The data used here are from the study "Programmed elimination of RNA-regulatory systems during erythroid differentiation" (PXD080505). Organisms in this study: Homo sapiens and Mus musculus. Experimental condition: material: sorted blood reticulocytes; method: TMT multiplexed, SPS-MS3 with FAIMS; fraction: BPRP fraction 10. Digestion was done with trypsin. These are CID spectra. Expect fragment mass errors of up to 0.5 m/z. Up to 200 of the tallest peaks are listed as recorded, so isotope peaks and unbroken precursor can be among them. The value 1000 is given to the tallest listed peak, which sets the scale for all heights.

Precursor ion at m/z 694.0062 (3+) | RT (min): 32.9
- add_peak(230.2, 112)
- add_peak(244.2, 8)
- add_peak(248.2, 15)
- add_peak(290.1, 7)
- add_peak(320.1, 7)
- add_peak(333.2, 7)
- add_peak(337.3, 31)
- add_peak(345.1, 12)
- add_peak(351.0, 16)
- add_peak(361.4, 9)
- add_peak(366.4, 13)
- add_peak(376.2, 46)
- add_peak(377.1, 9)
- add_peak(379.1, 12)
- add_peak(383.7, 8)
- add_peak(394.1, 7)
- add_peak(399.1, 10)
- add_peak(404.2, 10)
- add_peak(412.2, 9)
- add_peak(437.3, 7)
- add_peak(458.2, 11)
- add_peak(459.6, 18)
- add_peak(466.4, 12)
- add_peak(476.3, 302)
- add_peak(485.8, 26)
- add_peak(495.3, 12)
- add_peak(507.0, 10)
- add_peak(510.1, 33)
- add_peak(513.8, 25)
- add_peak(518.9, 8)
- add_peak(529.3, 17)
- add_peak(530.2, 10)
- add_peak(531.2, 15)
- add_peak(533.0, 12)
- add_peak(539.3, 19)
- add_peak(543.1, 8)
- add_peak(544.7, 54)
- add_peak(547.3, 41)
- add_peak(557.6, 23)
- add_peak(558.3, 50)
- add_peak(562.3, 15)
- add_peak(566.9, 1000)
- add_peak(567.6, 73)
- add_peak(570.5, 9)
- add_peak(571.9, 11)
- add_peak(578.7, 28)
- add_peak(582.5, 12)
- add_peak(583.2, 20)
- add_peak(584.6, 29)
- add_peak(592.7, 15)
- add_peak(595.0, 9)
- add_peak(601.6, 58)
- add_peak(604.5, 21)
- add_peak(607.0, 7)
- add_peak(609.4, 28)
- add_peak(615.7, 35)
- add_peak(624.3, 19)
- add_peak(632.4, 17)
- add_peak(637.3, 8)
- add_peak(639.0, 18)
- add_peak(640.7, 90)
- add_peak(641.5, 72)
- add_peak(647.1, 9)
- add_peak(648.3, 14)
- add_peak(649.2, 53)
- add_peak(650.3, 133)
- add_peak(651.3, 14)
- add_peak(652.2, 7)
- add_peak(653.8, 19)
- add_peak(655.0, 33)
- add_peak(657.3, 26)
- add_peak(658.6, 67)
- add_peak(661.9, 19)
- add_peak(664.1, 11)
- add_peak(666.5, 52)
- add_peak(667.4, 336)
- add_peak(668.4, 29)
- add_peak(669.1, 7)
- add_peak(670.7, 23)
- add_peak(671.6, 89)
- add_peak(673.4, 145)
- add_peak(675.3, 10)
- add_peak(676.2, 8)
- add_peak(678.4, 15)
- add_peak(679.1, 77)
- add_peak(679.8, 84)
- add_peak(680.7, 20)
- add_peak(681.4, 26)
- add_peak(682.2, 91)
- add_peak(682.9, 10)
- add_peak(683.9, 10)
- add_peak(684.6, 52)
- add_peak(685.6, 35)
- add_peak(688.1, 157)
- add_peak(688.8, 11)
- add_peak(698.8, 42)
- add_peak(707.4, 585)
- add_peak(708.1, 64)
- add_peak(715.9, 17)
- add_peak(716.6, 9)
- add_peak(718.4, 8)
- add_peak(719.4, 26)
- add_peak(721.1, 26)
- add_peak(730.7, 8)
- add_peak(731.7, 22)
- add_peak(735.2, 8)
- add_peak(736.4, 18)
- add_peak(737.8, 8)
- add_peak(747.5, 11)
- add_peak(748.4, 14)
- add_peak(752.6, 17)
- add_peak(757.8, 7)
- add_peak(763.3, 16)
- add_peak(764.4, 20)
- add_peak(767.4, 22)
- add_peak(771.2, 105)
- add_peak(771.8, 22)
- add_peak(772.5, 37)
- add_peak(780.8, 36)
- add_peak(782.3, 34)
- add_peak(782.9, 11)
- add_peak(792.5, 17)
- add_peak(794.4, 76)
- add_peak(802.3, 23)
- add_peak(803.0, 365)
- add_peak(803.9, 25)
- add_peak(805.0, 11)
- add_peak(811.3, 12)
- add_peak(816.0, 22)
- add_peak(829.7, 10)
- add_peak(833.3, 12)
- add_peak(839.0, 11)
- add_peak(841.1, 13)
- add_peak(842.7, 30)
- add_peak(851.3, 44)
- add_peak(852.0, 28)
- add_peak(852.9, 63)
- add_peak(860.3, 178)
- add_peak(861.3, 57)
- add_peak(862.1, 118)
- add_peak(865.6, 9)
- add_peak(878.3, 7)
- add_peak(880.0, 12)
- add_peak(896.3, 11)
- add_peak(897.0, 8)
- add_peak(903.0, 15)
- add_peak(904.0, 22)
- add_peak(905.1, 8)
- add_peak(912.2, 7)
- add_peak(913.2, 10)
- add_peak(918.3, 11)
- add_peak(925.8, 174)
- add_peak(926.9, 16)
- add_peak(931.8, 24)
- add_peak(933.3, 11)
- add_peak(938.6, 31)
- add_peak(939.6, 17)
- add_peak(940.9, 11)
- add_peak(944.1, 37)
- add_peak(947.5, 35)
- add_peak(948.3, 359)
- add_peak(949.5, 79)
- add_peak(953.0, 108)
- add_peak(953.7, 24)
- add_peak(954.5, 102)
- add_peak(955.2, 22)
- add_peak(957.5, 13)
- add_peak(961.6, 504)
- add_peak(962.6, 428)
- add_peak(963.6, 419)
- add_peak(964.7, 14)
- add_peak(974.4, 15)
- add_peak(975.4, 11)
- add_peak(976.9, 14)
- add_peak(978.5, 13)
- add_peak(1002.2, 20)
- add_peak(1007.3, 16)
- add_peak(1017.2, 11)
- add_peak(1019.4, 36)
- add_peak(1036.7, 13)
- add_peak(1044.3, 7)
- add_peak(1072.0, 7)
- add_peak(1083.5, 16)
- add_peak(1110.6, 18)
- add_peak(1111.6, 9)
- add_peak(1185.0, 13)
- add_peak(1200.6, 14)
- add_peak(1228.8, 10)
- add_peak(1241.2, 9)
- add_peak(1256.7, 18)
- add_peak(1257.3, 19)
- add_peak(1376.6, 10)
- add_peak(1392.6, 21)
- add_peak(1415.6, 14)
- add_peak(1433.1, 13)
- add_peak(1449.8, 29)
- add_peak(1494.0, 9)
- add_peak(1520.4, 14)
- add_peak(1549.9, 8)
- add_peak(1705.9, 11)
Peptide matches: {"[TMT6plex]-MDATANDITNDQYK[TMT6plex] with a sodium ion in place of a proton (+21.982 Da) (unlocalised)": "90%"}
Protein match: Protein disulfide-isomerase A4 (Pdia4, P08003)
Fragment ions:
ion	m/z
y(1)	376.2
y(3)	667.4
y(6)	1019.4
y(7)++	566.9
y(9)++	681.4
y(11)++	767.4
y(12)++	803.0
y(13)++	860.3
b(2)	476.3
b(3)	547.3
b(5)	719.4
b(7)	948.3
b(11)++	707.4
b(12)++	771.2
b(13)++	852.9
y(3)-NH3	650.3
p-H2O+++	688.1
y(1) 13C	377.1
y(3)-NH3 13C	651.3
y(3) 13C	668.4
b(7) 13C	949.5